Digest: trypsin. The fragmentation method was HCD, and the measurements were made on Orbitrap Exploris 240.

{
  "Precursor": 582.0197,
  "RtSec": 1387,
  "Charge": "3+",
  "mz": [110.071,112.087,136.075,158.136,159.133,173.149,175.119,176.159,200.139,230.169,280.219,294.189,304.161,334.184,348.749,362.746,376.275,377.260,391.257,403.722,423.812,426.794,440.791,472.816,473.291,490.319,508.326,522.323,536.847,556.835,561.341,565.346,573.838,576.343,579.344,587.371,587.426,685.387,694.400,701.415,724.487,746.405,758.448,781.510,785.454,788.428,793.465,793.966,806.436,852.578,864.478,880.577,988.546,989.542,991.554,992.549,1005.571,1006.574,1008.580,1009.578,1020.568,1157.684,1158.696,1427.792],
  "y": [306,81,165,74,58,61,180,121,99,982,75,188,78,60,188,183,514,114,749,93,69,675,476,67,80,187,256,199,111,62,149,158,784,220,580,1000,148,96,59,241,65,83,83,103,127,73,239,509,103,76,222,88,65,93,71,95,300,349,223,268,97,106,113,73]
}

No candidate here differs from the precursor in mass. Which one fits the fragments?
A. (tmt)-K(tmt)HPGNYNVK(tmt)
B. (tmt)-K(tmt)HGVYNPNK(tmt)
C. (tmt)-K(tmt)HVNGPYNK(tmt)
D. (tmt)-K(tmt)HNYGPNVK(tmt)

Option B: (tmt)-K(tmt)HGVYNPNK(tmt). Matched fragment ions of the b and y series: 5 for A, 17 for B, 6 for C and 5 for D.

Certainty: confident
Peak identities: {"110.07": "imm(H)", "136.08": "imm(Y)", "230.17": "cleaved tag", "294.19": "y3^2", "362.75": "b2^2", "376.28": "y1", "391.26": "b3^2", "440.79": "b4^2", "473.29": "y2-17", "490.32": "y2", "522.32": "b5^2", "576.34": "precursor-17^3", "579.34": "b6^2", "587.37": "y3", "587.43": "b1", "701.42": "y4", "724.49": "b2", "781.51": "b3", "852.58": "a4", "864.48": "y5", "880.58": "b4", "1020.57": "y7", "1157.68": "b6", "1158.70": "b6 13C"}